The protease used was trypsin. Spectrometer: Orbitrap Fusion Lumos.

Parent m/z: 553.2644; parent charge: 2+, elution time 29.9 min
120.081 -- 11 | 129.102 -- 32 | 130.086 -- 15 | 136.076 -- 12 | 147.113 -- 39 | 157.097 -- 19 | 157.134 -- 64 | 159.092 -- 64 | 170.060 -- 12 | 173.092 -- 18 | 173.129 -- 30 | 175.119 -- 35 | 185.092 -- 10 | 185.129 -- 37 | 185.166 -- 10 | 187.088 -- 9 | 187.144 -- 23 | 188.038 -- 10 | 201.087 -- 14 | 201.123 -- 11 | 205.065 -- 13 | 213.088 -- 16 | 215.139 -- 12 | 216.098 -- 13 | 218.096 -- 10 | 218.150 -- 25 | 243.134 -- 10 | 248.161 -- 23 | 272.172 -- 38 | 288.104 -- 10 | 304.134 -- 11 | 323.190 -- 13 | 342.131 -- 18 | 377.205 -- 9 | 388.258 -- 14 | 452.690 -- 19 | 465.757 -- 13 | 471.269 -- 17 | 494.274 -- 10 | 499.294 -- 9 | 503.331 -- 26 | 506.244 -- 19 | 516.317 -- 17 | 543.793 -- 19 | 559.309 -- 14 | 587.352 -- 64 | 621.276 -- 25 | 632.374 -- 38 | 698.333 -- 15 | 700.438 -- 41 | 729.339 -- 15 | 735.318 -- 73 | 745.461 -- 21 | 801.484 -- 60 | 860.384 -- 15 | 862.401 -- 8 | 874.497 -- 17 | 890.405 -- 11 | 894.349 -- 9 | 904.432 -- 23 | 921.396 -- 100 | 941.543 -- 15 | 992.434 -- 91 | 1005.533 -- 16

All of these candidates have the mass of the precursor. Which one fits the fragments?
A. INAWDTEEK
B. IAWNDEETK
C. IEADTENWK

Option: B; peptide: IAWNDEETK. Ion types: b and y; matched: 4 for A, 9 for B and 3 for C.

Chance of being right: 99%
What each peak is: 129.10: y1-H2O; 130.09: y1-NH3; 147.11: y1; 157.13: a2; 159.09: Imm-W; 185.13: b2; 248.16: y2; 377.21: y3; 452.69: y7-NH3++; 506.24: y4; 621.28: y5; 735.32: y6; 921.40: y7; 992.43: y8